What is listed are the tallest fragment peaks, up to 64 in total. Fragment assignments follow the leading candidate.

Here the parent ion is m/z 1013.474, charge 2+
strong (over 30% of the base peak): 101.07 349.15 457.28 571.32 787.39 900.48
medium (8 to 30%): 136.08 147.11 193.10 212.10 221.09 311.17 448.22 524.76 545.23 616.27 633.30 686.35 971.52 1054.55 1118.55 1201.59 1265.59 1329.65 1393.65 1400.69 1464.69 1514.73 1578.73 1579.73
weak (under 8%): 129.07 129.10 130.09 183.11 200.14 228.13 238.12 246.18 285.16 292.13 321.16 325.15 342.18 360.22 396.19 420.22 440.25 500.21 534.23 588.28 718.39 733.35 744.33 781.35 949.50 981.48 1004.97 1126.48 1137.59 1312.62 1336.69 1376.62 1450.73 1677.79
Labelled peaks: y(1) at 147.11 | y(2) at 246.18 | y(3) at 360.22 | y(4) at 457.28 | y(5) at 571.32 | y(6) at 686.35 | y(7) at 787.39 | y(8) at 900.48 | y(9) at 971.52 | y(10) at 1118.55 | y(11) at 1265.59 | y(12) at 1393.65 | y(13) at 1464.69 | y(14) at 1578.73 | y(15) at 1677.79 | b(2) at 221.09 | b(3) at 349.15 | b(4) at 448.22 | b(6) at 633.30 | b(10) at 1126.48 | y(1)-H2O at 129.10 | y(1)-NH3 at 130.09 | y(4)-NH3 at 440.25 | y(10)-CH4SO at 1054.55 | y(11)-CH4SO at 1201.59 | y(12)-CH4SO at 1329.65 | y(12)-NH3 at 1376.62 | y(13)-CH4SO at 1400.69 | y(14)-CH4SO at 1514.73 | y(14)-NH3²⁺ at 781.35 | b(5)-NH3 at 545.23 | b(6)-NH3 at 616.27 | b(7)-NH3 at 744.33 | a(2) at 193.10 | a(3) at 321.16 | a(4) at 420.22 | prec-CH4SO²⁺ at 981.48 | prec-NH3²⁺ at 1004.97 | QV-CO internal at 200.14 | NP internal at 212.10 | QV internal at 228.13 | VNA internal at 285.16 | YQ internal at 292.13 | PNV internal at 311.17 | QVN internal at 342.18 | imm. Q at 101.07 | imm. Y at 136.08 | y(14) 13C at 1579.73
Suggested sequence: GYQVNAQM[+15.9949]M[+15.9949]ALTDNPNVK
Probability: 0.99
Modifications: oxidation on M8 and oxidation on M9 | Chemical formula: C84H136N24O30S2 | Matched intensity: 91% | Bond coverage: 16 of 17 | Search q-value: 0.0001

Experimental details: Proteins were subjected to digestion with trypsin. The fragmentation method was HCD, and the measurements were made on Orbitrap Exploris 480.